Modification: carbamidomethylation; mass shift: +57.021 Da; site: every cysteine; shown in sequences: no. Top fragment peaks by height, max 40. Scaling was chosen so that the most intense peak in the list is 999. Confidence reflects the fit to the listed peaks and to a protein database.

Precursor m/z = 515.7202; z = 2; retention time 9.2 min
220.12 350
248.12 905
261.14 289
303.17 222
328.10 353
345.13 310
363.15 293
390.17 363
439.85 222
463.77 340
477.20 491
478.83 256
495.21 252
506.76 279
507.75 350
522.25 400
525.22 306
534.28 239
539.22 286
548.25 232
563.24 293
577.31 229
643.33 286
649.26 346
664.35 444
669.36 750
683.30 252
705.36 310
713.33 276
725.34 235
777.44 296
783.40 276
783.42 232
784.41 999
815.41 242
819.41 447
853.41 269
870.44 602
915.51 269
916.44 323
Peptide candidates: {"CSNYEMVK": "99%"}
PTMs: only the fixed ones | Monoisotopic mass: 1029.4260 Da | Error: -0.1 ppm | Matched intensity: 29% | Cleavages seen: 4 of 7 | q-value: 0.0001 | Protein match: ATP-dependent permease PDR15 (PDR15, Q04182) | Location: 1426-1433 | Organism: Saccharomyces cerevisiae | Neutral mass: 1029.426 Da
Fragment ions: {"248.12": "b2", "669.36": "y5", "870.44": "y7", "220.12": "a2", "345.13": "b3-NH3", "525.22": "b4", "506.76": "parent-H2O 2+", "783.40": "y6", "853.41": "y7-NH3"}

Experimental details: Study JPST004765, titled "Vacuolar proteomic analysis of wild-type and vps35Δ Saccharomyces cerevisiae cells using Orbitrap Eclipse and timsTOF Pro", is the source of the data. Sample organism: Saccharomyces cerevisiae. Conditions of this sample: strain: BY4741; material: isolated vacuoles; genotype: vps35 deletion; time: stationary phase. Cleavage enzyme: trypsin. MS2 resolution: low (0.5 m/z tolerance).